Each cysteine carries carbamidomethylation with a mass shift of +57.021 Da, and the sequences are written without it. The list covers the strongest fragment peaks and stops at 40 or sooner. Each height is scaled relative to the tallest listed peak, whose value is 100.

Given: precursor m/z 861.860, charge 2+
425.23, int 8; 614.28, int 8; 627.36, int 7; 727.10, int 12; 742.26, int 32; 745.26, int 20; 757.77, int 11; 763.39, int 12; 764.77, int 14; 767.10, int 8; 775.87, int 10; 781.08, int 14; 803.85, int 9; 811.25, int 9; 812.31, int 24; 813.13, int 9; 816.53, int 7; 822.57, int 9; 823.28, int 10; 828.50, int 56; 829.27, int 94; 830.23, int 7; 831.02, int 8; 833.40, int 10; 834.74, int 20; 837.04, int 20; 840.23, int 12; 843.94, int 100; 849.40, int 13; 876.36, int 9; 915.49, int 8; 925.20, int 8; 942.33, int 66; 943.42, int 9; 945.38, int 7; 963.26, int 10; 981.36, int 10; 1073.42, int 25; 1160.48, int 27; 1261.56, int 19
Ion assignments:
ion	m/z
y_3 +T[+79.9663]PK	425.23
y_5 +DS	627.36
y_6 +D	742.26
y_7 +S	829.27
y_8 +L	942.33
y_9 +M	1073.42
y_10 +S	1160.48
y_11 +T	1261.56
y_14(2+) +TST	775.87
b_10	981.36
y_7-H2O	811.25
b_8-H2O	763.39
b_9-H2O	876.36
y_7 M+1	830.23
y_8 M+1	943.42
Match: ATTSTTSMLSDDST[+79.9663]PK
How sure: 0.80
Close rivals: ATTSTTSMLSDDS[+79.9663]TPK (0.20)
Protein: Sodium/hydrogen exchanger 2 (NHX2, Q56XP4)
Measured neutral mass: 1721.705 Da

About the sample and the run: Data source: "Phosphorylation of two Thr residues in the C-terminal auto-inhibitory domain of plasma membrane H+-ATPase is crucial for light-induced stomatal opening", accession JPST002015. Taxon: Arabidopsis thaliana. Sample details: material: guard cell protoplasts; extract: phosphopeptides (HAMMOC enrichment). The enzyme used for digestion was trypsin. The mass spectrometer was LTQ Orbitrap. Fragment m/z values are accurate only to about 0.5.